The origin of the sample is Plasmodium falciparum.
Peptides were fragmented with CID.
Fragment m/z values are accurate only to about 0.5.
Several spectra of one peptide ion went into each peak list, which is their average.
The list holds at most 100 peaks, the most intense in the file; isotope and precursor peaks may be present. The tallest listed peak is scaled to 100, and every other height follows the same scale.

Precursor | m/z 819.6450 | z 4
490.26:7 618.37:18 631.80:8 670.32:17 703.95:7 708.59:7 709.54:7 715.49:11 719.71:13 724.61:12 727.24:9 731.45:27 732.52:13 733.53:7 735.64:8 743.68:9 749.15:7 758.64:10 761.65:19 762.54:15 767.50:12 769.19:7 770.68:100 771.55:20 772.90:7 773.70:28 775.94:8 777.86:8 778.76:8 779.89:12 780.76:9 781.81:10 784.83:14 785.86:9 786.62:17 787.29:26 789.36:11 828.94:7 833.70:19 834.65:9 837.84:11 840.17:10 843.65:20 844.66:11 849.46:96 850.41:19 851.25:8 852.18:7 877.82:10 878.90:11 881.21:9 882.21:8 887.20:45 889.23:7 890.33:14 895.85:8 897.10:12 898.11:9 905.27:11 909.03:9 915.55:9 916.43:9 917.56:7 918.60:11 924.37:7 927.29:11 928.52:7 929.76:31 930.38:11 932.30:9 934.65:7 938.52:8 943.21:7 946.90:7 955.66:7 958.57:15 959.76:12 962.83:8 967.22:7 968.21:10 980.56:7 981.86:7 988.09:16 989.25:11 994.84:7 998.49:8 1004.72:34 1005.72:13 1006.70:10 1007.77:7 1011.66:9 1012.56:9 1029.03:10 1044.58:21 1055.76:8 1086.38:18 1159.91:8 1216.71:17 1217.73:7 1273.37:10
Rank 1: KSNS[Phospho]KEDEKLVVNNLNDYFNILQNDNK
Conf.: 0.50
Alternative assignments: KS[Phospho]NSKEDEKLVVNNLNDYFNILQNDNK (0.45)
Marked peaks for the leading candidate: y4 (490.26), y5 (618.37), b12^2 (719.71), y6 (731.45), y6 13C (732.52), b14^2 (833.70), b21^3 (849.46), b22^3 (887.20), b15^2 (890.33), b23^3 (929.76), b17-H3PO4^2 (955.66), y8 (958.57), b8 (998.49), b17^2 (1004.72), b18^2 (1086.38), b19^2 (1159.91), b20^2 (1216.71), b21^2 (1273.37)